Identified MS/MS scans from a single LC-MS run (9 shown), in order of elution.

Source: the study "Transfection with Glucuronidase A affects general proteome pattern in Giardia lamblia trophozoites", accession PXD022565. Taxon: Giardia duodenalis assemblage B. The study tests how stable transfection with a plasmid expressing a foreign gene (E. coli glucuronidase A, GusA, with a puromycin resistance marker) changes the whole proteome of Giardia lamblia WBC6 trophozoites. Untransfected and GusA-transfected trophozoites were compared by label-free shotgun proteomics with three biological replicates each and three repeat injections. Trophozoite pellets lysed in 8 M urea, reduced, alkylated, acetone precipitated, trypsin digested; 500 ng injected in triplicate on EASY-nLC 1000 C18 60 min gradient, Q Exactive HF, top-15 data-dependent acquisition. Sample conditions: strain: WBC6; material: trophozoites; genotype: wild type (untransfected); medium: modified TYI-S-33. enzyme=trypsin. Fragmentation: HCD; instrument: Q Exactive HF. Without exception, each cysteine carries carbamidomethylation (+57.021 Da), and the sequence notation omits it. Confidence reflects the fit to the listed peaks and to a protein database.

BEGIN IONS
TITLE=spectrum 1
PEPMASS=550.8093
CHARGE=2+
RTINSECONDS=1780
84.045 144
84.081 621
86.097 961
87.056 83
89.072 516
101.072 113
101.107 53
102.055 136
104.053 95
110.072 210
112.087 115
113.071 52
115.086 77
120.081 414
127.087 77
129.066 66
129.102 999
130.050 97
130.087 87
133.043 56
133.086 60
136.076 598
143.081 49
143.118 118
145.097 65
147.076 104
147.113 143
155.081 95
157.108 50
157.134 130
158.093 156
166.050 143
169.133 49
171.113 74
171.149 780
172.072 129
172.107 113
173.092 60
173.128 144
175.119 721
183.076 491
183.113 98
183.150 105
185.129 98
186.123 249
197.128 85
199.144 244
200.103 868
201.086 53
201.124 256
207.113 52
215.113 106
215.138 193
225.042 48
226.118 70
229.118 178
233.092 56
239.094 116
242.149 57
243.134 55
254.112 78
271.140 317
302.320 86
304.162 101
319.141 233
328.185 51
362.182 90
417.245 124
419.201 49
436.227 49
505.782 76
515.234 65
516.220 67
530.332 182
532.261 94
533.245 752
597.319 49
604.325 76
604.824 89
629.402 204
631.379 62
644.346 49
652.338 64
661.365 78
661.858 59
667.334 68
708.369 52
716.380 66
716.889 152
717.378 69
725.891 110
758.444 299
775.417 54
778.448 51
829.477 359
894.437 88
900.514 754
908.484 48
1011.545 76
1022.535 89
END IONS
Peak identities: [(175.119, "y1"), (304.162, "y2"), (417.245, "y3"), (530.332, "y4"), (629.402, "y5"), (758.444, "y6"), (829.477, "y7"), (900.514, "y8"), (200.103, "b2"), (271.140, "b3"), (157.108, "y1-H2O"), (158.093, "y1-NH3"), (1011.545, "y9-NH3"), (505.782, "y9-H2O++"), (183.076, "b2-NH3"), (254.112, "b3-NH3"), (778.448, "b8-H2O"), (908.484, "b9-NH3"), (172.107, "a2"), (84.045, "immonium E-H2O"), (86.097, "immonium L/I"), (101.072, "immonium Q"), (102.055, "immonium E"), (112.087, "immonium R-NH3")]
Possible sequences:
- AQAAEVLLER at M+1 | confident
Mods: none
Calculated mass: 1098.6033 Da
Bonds covered: 8 of 9
Measured neutral mass: 1099.604 Da (M+1 peak)
Stretches of unproven order: A1-Q2

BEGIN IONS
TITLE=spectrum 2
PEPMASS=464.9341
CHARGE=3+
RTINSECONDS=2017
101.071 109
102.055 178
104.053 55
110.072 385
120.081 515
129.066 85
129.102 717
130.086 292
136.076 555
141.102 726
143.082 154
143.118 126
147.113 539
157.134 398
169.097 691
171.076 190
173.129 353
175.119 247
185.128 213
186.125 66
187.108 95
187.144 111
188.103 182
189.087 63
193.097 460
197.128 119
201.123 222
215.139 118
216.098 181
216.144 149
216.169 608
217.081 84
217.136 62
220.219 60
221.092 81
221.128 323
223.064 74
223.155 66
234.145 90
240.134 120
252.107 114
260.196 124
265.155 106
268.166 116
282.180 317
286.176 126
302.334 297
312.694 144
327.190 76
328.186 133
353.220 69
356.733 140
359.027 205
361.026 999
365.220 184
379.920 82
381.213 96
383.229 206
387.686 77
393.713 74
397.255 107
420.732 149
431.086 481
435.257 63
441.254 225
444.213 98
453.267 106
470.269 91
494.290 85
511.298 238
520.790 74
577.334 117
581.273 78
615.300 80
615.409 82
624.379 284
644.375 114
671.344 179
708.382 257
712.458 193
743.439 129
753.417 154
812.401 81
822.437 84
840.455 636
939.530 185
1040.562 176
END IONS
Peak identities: [(147.113, "y1"), (260.196, "y2"), (397.255, "y3"), (511.298, "y4"), (624.379, "y5"), (312.694, "y5++"), (753.417, "y6"), (840.455, "y7"), (420.732, "y7++"), (939.530, "y8"), (470.269, "y8++"), (1040.562, "y9"), (520.790, "y9++"), (577.334, "y10++"), (441.254, "y12+++"), (169.097, "b2"), (240.134, "b3"), (353.220, "b4"), (129.102, "y1-H2O"), (130.086, "y1-NH3"), (822.437, "y7-H2O"), (141.102, "a2"), (268.166, "ALT-H2O internal"), (282.180, "PAL internal"), (286.176, "ALT internal"), (383.229, "PALT internal"), (102.055, "immonium E"), (110.072, "immonium H")]
Possible sequences:
- APALTVSELNHIK | confident
Mods: none
Calculated mass: 1391.7773 Da
Bonds covered: 12 of 12
Measured neutral mass: 1391.780 Da
Stretches of unproven order: none

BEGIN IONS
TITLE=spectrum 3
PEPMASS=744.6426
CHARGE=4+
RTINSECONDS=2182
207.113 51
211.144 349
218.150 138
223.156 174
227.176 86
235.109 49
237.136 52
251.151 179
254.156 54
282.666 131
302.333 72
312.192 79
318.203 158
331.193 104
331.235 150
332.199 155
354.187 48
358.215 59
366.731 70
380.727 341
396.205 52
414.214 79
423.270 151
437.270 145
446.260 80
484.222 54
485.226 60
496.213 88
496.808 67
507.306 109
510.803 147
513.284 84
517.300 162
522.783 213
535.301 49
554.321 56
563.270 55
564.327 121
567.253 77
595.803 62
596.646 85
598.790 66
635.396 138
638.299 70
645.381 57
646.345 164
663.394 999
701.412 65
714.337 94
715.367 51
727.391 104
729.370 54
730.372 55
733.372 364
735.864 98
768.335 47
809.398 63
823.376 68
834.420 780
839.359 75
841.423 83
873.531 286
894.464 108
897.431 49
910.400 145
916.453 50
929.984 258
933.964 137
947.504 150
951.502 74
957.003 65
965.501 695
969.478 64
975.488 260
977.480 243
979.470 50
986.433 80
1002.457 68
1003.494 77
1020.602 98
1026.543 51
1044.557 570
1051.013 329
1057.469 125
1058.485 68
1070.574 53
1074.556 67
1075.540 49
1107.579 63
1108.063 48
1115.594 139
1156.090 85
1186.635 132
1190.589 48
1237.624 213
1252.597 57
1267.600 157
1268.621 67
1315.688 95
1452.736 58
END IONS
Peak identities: [(218.150, "y2"), (331.235, "y3"), (446.260, "y4"), (517.300, "y5"), (646.345, "y6"), (733.372, "y7"), (834.420, "y8"), (947.504, "y9"), (1044.557, "y10"), (522.783, "y10++"), (1115.594, "y11"), (1186.635, "y12"), (1315.688, "y13"), (1452.736, "y14"), (841.423, "y17++"), (933.964, "y19++"), (977.480, "y20++"), (1051.013, "y21++"), (1156.090, "y23++"), (507.306, "b5"), (254.156, "b5++"), (564.327, "b6"), (282.666, "b6++"), (663.394, "b7"), (332.199, "b7++"), (380.727, "b8++"), (873.531, "b9"), (437.270, "b9++"), (1020.602, "b10"), (510.803, "b10++"), (554.321, "b11++"), (894.464, "b18++"), (596.646, "b18+++"), (929.984, "b19++"), (965.501, "b20++"), (1070.574, "b22++"), (715.367, "y7-H2O"), (1026.543, "y10-H2O"), (645.381, "b7-H2O"), (635.396, "a7"), (207.113, "FS-CO internal"), (211.144, "PI internal"), (235.109, "FS internal"), (312.192, "PIT internal"), (358.215, "PIF internal")]
Possible sequences:
- KGLAHGVPIFSGQAASHEAAPITSEADLAK at M+2 | confident
Mods: none
Calculated mass: 2972.5356 Da
Bonds covered: 21 of 29
Measured neutral mass: 2974.541 Da (M+2 peak)
Stretches of unproven order: K1-H5, G12-Q13, A14-S16, A29-K30

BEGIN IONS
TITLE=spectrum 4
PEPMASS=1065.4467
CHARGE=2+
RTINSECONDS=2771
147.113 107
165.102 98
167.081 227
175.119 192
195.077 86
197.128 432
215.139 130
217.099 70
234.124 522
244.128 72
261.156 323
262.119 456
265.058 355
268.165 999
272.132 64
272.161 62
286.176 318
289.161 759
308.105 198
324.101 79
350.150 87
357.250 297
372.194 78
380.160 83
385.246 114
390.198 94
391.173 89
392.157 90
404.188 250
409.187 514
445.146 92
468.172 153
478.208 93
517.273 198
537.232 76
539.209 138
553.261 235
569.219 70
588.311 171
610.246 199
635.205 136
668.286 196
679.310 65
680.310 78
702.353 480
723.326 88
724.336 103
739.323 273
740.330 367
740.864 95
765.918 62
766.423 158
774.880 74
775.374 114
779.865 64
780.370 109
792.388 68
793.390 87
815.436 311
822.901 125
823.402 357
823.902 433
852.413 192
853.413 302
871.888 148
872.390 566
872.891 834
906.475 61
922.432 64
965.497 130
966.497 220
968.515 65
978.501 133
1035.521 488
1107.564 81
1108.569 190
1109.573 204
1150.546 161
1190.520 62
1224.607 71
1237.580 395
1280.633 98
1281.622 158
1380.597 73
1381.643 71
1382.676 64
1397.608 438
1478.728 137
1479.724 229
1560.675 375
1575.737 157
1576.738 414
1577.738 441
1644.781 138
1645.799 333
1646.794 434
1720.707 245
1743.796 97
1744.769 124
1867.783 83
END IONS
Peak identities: [(175.119, "y1"), (289.161, "y2"), (404.188, "y3"), (517.273, "y4"), (588.311, "y5"), (702.353, "y6"), (815.436, "y7"), (978.501, "y8"), (1035.521, "y9"), (1150.546, "y10"), (1237.580, "y11"), (1397.608, "y12"), (1560.675, "y13"), (1720.707, "y14"), (1867.783, "y15"), (262.119, "b2"), (409.187, "b3"), (569.219, "b4"), (272.132, "y2-NH3"), (391.173, "b3-H2O"), (392.157, "b3-NH3"), (234.124, "a2")]
Possible sequences:
- NFFCYCSDGYINALDNR at M+1 | confident
Mods: only the fixed ones
Calculated mass: 2127.8779 Da
Bonds covered: 15 of 16
Measured neutral mass: 2128.879 Da (M+1 peak)
Stretches of unproven order: N1-F2

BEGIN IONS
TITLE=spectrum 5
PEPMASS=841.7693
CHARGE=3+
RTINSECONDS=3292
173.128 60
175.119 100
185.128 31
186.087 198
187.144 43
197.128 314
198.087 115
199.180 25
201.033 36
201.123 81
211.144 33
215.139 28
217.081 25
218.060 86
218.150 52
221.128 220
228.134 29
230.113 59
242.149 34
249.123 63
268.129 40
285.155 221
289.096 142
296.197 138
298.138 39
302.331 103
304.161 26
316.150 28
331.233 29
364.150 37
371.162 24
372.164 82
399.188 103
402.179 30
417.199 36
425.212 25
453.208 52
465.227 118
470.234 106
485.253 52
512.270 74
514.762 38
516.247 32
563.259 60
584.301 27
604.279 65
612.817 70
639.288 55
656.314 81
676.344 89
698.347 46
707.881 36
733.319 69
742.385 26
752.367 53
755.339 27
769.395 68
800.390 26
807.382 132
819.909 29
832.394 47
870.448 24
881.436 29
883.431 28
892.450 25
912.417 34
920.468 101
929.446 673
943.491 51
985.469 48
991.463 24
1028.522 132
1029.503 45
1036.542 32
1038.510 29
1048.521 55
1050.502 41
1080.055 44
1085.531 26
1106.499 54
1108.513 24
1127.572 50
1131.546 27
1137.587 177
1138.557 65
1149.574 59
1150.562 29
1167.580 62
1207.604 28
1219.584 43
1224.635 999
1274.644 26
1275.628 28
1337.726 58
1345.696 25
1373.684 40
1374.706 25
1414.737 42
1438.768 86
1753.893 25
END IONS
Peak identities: [(175.119, "y1"), (304.161, "y2"), (604.279, "y4"), (733.319, "y5"), (832.394, "y6"), (929.446, "y7"), (465.227, "y7++"), (1028.522, "y8"), (514.762, "y8++"), (1127.572, "y9"), (1224.635, "y10"), (612.817, "y10++"), (1337.726, "y11"), (1438.768, "y12"), (1753.893, "y15"), (186.087, "b2"), (285.155, "b3"), (470.234, "b5"), (656.314, "b6"), (769.395, "b7"), (870.448, "b8"), (985.469, "b9"), (912.417, "y7-NH3"), (1207.604, "y10-NH3"), (268.129, "b3-NH3"), (453.208, "b5-NH3"), (639.288, "b6-NH3"), (752.367, "b7-NH3"), (1167.580, "b11-H2O"), (173.128, "VT-CO internal"), (187.144, "IT-CO internal"), (197.128, "PV internal"), (201.123, "VT internal"), (211.144, "IP internal"), (215.139, "IT internal"), (217.081, "TD internal"), (296.197, "PVV internal"), (298.138, "TDV-H2O internal"), (316.150, "TDV internal"), (372.164, "NAW internal"), (417.199, "TDVT internal"), (485.253, "NAWI internal"), (516.247, "WITD internal"), (755.339, "PVEYHE internal")]
Possible sequences:
- NAVNAWITDVTIPVVPVEYHER at M+1 | confident
Mods: none
Calculated mass: 2521.2965 Da
Bonds covered: 18 of 21
Measured neutral mass: 2522.286 Da (M+1 peak)
Stretches of unproven order: N1-A2, N4-A5, Y19-H20

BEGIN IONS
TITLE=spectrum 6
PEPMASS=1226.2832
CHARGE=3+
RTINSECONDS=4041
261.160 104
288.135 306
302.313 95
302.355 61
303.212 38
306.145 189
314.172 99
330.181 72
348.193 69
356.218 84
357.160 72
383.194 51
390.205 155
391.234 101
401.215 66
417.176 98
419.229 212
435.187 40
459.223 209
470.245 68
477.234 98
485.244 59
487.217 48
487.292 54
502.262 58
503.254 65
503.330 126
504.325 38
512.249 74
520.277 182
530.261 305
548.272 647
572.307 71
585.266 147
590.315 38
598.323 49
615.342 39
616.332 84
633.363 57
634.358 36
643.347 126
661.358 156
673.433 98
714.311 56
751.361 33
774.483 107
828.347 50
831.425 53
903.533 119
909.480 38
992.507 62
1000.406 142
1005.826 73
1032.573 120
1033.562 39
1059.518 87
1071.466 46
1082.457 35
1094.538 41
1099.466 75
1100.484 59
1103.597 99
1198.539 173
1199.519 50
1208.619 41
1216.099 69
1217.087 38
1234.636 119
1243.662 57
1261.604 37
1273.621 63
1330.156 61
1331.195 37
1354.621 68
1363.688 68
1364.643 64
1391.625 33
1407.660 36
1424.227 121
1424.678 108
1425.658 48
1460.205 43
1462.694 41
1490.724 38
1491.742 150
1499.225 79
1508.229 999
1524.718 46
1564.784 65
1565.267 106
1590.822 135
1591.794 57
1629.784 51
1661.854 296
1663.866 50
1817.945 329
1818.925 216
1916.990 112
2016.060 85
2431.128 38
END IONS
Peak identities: [(303.212, "y2"), (503.330, "y4"), (673.433, "y6"), (774.483, "y7"), (903.533, "y8"), (1032.573, "y9"), (1103.597, "y10"), (1234.636, "y11"), (1363.688, "y12"), (1491.742, "y13"), (1590.822, "y14"), (1661.854, "y15"), (831.425, "y15++"), (1817.945, "y17"), (909.480, "y17++"), (1916.990, "y18"), (2016.060, "y19"), (1216.099, "y23++"), (1273.621, "y24++"), (1330.156, "y25++"), (1508.229, "y29++"), (1564.784, "y30++"), (306.145, "b3"), (419.229, "b4"), (548.272, "b5"), (661.358, "b6"), (1499.225, "y29-H2O++"), (288.135, "b3-H2O"), (401.215, "b4-H2O"), (530.261, "b5-H2O"), (643.347, "b6-H2O"), (391.234, "a4"), (520.277, "a5"), (633.363, "a6"), (261.160, "FL internal"), (314.172, "DVV internal"), (330.181, "SFL-H2O internal"), (348.193, "SFL internal"), (356.218, "LEI internal"), (357.160, "PAGM internal"), (390.205, "FLE internal"), (470.245, "PAGML internal"), (477.234, "SFLE internal"), (585.266, "PAGMLD internal")]
Possible sequences:
- ASFLEIPAGMLDENGDVVGVAVQEMAEETGISLKR at M+1 | confident
Mods: none
Calculated mass: 3674.8172 Da
Bonds covered: 22 of 34
Measured neutral mass: 3675.828 Da (M+1 peak)
Stretches of unproven order: A1-F3, P7-M10, E13-D16, G19-V20, G30-I31, S32-L33, K34-R35

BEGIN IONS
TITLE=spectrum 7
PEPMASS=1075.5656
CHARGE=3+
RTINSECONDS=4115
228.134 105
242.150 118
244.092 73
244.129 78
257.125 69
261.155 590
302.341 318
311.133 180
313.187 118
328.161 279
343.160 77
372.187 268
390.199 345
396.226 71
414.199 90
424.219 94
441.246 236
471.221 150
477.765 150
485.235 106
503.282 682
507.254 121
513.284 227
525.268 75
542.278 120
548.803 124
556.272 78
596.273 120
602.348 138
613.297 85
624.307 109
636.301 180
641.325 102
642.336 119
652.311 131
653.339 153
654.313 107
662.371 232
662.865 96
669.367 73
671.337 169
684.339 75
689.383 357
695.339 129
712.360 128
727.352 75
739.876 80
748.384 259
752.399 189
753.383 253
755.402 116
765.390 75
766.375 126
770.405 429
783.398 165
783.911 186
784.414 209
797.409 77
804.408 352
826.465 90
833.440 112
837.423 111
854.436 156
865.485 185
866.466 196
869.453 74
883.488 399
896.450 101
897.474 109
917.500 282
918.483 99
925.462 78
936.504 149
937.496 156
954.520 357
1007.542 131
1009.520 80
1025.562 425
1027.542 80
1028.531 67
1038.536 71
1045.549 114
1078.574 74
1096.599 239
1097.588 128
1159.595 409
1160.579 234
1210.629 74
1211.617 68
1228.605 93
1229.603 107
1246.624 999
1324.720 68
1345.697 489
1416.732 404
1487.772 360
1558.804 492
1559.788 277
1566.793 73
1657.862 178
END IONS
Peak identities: [(261.155, "y2"), (390.199, "y3"), (503.282, "y4"), (602.348, "y5"), (689.383, "y6"), (804.408, "y7"), (917.500, "y8"), (1045.549, "y9"), (1159.595, "y10"), (1246.624, "y11"), (1345.697, "y12"), (1416.732, "y13"), (1487.772, "y14"), (1558.804, "y15"), (1657.862, "y16"), (328.161, "b3"), (441.246, "b4"), (671.337, "b6"), (770.405, "b7"), (883.488, "b8"), (954.520, "b9"), (1025.562, "b10"), (1096.599, "b11"), (1210.629, "b12"), (244.129, "y2-NH3"), (372.187, "y3-H2O"), (1027.542, "y9-H2O"), (1028.531, "y9-NH3"), (1228.605, "y11-H2O"), (1229.603, "y11-NH3"), (311.133, "b3-NH3"), (424.219, "b4-NH3"), (525.268, "b5-NH3"), (654.313, "b6-NH3"), (752.399, "b7-H2O"), (753.383, "b7-NH3"), (865.485, "b8-H2O"), (866.466, "b8-NH3"), (936.504, "b9-H2O"), (937.496, "b9-NH3"), (228.134, "NL internal"), (242.150, "QL internal"), (244.092, "EN internal"), (257.125, "AAN internal"), (313.187, "AQL internal"), (343.160, "NLD internal"), (414.199, "ANLD internal"), (471.221, "NQLD internal")]
Possible sequences:
- QAQLTEVLAAANLDGAVAAAVSNQLDSVLENK at M+1 | confident
Mods: none
Calculated mass: 3222.6732 Da
Bonds covered: 24 of 31
Measured neutral mass: 3223.675 Da (M+1 peak)
Stretches of unproven order: Q1-Q3, T5-E6, L13-A16, N31-K32

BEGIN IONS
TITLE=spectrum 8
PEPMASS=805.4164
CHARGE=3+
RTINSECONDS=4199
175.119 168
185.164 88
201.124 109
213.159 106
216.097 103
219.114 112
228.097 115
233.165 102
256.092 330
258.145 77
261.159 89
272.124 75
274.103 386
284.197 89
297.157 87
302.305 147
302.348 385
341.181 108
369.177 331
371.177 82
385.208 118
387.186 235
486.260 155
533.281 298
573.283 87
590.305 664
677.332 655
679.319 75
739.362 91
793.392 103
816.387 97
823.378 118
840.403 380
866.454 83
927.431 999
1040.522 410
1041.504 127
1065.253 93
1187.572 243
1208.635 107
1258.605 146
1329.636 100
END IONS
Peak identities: [(175.119, "y1"), (533.281, "y4"), (590.305, "y5"), (677.332, "y6"), (840.403, "y7"), (927.431, "y8"), (1040.522, "y9"), (1187.572, "y10"), (1258.605, "y11"), (1329.636, "y12"), (274.103, "b3"), (387.186, "b4"), (486.260, "b5"), (573.283, "y5-NH3"), (823.378, "y7-NH3"), (256.092, "b3-H2O"), (369.177, "b4-H2O"), (739.362, "b8-H2O"), (1208.635, "b13-H2O"), (185.164, "LV-CO internal"), (201.124, "IS internal"), (213.159, "LV internal"), (219.114, "AF internal"), (233.165, "FI-CO internal"), (261.159, "FI internal"), (272.124, "VGD internal"), (385.208, "LVGD internal")]
Possible sequences:
- DGTLVGDVLITAAFISYSGPFNR at M+1 | confident
Mods: none
Calculated mass: 2412.2325 Da
Bonds covered: 13 of 22
Measured neutral mass: 2413.227 Da (M+1 peak)
Stretches of unproven order: D1-T3, G6-T11, P20-N22

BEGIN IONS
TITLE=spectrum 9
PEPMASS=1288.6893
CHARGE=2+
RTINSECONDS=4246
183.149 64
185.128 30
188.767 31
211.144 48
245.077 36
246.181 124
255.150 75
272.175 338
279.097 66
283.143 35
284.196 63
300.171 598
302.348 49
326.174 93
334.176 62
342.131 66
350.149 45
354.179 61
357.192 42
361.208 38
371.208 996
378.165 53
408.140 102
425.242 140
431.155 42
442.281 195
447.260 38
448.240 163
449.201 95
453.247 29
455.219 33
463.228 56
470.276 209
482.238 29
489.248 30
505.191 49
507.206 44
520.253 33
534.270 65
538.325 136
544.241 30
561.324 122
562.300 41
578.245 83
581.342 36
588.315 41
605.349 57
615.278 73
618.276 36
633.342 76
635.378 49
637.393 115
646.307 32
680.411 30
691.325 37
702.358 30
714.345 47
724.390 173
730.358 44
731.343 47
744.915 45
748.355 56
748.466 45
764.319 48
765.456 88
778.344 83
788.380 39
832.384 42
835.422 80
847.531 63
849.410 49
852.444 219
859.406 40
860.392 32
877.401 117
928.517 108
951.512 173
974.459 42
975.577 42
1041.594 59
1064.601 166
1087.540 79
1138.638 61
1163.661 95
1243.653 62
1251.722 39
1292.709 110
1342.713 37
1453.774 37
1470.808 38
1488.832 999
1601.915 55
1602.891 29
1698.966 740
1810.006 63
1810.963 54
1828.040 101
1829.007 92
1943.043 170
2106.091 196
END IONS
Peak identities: [(246.181, "y2"), (361.208, "y3"), (448.240, "y4"), (561.324, "y5"), (724.390, "y6"), (852.444, "y7"), (951.512, "y8"), (1064.601, "y9"), (1163.661, "y10"), (1292.709, "y11"), (1488.832, "y13"), (744.915, "y13++"), (1601.915, "y14"), (1698.966, "y15"), (1943.043, "y17"), (2106.091, "y18"), (300.171, "b2"), (371.208, "b3"), (470.276, "b4"), (633.342, "b5"), (748.355, "b6"), (877.401, "b7"), (974.459, "b8"), (1087.540, "b9"), (835.422, "y7-NH3"), (1470.808, "y13-H2O"), (1810.006, "y16-H2O"), (1810.963, "y16-NH3"), (730.358, "b6-H2O"), (859.406, "b7-H2O"), (272.175, "a2"), (442.281, "a4"), (605.349, "a5"), (849.410, "a7"), (183.149, "PI-CO internal"), (185.128, "LA internal"), (211.144, "PI internal"), (245.077, "DE internal"), (279.097, "YD internal"), (284.196, "LAV internal"), (334.176, "AVY internal"), (342.131, "DEP internal"), (378.165, "VYD internal"), (408.140, "YDE internal"), (425.242, "PVEV internal"), (447.260, "LAVY internal"), (449.201, "AVYD internal"), (505.191, "YDEP internal"), (507.206, "VYDE internal"), (538.325, "PVEVL internal"), (635.378, "PIPVEV internal"), (637.393, "PVEVLV internal")]
Possible sequences:
- WLAVYDEPIPVEVLVQYISDVK at M+1 | confident
Mods: none
Calculated mass: 2574.3621 Da
Bonds covered: 18 of 21
Measured neutral mass: 2575.364 Da (M+1 peak)
Stretches of unproven order: W1-L2, P10-V11, V21-K22